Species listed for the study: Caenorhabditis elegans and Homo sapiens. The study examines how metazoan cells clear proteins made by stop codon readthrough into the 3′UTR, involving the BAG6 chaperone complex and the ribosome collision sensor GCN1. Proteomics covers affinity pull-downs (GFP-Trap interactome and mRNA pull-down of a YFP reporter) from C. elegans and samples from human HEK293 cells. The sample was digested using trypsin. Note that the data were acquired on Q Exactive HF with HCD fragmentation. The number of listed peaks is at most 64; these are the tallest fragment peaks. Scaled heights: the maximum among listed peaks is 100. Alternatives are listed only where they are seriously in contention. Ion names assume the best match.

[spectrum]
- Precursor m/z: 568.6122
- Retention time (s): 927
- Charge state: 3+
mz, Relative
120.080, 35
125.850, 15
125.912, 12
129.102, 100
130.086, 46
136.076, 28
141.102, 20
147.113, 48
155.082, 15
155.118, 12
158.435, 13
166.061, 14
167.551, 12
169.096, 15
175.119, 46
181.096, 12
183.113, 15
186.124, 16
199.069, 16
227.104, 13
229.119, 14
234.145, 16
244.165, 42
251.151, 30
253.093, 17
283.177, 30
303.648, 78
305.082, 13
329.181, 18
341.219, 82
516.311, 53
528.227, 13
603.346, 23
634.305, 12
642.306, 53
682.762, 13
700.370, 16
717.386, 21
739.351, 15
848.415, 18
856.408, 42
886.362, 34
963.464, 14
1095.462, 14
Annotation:
147.113  y1
234.145  y2
516.311  y4
603.346  y5
717.386  y6
848.415  y7
963.464  y8
329.181  b3
642.306  b6
856.408  b8
129.102  y1-H2O
130.086  y1-NH3
700.370  y6-NH3
183.113  b2-NH3
528.227  int PSEVD
Candidates:
- KAEPSEVDMNSPK[+57.0215]SK [0.75]
- other [0.25]
Observed mass: 1702.815 Da